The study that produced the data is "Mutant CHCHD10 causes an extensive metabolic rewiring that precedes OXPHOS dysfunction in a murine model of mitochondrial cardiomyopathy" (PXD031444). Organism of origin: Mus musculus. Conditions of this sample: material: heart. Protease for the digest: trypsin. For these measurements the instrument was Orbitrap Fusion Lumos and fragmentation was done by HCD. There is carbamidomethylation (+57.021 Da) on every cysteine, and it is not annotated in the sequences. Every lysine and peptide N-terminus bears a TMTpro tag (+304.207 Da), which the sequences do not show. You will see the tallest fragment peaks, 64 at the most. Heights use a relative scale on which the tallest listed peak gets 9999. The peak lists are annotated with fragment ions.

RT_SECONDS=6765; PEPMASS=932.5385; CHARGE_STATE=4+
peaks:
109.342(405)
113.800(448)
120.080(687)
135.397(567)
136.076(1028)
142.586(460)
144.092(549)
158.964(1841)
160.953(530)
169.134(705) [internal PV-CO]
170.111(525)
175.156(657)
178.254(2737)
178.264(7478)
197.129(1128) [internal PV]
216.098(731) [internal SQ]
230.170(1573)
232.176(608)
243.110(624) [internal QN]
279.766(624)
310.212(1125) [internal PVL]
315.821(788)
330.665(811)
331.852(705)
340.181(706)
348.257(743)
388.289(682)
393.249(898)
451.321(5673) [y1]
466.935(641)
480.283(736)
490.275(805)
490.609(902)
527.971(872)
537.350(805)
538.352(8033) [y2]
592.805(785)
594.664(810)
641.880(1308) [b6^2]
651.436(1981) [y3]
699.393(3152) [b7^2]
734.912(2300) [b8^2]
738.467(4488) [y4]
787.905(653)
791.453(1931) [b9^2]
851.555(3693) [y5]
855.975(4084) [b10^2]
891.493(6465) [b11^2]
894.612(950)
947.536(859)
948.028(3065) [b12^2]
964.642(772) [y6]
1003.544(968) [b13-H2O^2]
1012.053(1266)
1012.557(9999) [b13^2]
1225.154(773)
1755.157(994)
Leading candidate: LTDKSEDALEALEPVLTSQNILSISK [99%]
PTMs: only the fixed ones; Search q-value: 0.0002; From protein: Neuroblastoma amplified sequence (Nbas, E9Q411); Protein positions: 1788-1813; Organism: Mus musculus; Residues the ladder does not order: L1-E6, P14-N20